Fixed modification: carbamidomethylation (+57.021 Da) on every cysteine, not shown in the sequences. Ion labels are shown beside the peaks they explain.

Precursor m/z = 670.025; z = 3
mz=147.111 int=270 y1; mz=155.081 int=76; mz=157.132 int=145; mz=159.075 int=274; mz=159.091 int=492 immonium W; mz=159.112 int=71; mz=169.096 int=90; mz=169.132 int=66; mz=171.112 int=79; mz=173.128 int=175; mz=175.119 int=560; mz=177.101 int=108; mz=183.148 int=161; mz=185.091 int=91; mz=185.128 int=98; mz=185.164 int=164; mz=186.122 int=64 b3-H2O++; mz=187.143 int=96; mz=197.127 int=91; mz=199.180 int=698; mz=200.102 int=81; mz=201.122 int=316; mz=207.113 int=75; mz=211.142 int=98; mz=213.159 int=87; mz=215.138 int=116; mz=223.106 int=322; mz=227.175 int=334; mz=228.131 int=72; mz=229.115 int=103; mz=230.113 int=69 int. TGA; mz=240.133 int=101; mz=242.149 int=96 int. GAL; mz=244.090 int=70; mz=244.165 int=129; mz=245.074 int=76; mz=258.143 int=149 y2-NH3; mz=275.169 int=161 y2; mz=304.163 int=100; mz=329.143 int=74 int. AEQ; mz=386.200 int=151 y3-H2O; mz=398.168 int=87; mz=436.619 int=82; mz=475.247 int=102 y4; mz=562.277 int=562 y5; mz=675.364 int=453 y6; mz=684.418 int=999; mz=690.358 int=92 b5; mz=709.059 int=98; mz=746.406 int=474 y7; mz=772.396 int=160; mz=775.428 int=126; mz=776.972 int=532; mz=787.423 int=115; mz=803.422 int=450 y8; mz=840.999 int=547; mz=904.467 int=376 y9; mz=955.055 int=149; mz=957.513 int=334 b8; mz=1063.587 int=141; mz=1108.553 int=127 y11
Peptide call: IKFWDPLGFTGALSAEQK, 99%
Elemental formula: C95H142N22O26; Calculated mass: 2007.0466 Da; Matched intensity: 36%; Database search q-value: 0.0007; Species: Phaeocystis antarctica; Measured neutral mass: 2007.053 Da; Residues the ladder does not order: I1-D5, P6-L7, A15-E16

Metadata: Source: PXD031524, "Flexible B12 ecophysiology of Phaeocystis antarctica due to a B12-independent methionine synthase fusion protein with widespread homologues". The sample is from Phaeocystis antarctica. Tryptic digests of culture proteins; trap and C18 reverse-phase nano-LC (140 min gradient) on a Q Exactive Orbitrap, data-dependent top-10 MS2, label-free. Enzyme used for proteolysis: trypsin. Note that the instrument was Q Exactive.